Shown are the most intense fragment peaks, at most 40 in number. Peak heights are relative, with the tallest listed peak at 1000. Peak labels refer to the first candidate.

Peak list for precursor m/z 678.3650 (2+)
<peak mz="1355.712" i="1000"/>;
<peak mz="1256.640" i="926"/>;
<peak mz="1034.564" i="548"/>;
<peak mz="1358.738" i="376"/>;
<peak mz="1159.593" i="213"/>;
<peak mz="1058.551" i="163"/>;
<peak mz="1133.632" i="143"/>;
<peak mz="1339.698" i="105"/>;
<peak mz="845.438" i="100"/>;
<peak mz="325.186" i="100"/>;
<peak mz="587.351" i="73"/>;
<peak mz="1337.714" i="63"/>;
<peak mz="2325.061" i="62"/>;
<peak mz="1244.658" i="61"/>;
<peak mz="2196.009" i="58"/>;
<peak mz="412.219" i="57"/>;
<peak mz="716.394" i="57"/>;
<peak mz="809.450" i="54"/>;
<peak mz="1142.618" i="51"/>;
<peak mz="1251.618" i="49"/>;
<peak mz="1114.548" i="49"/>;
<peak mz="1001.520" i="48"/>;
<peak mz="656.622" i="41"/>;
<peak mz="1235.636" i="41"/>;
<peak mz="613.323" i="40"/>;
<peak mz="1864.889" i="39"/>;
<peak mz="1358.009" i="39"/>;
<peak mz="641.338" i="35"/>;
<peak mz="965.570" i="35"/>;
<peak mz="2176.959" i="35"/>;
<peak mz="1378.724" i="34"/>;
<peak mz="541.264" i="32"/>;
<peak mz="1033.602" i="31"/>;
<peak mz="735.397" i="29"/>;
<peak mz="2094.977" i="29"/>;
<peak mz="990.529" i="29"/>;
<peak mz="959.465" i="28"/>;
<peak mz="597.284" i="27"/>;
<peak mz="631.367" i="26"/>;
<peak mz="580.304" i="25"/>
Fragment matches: {"1355.71": "prec", "1256.64": "y12", "1034.56": "b11-H2O", "1159.59": "y11", "1058.55": "y10", "845.44": "y7", "587.35": "y5", "412.22": "b5", "716.39": "y6", "1001.52": "y9", "541.26": "internal PTGGVE", "580.30": "y11^2+"}
Proposed peptide: VPTGGVEEGLLER
Match probability: 0.99
Could also be: n/a
Precursor error: +4.6 ppm
Cleavages seen: 8 of 12
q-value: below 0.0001
Order not fixed by the main ion series: G9-R13

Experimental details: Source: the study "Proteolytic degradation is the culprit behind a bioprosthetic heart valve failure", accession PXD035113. Sample: Homo sapiens. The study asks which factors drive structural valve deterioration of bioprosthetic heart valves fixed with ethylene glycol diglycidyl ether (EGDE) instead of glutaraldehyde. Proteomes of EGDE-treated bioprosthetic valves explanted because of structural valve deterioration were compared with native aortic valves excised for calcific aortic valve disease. The protease used was trypsin. Data acquired on maXis.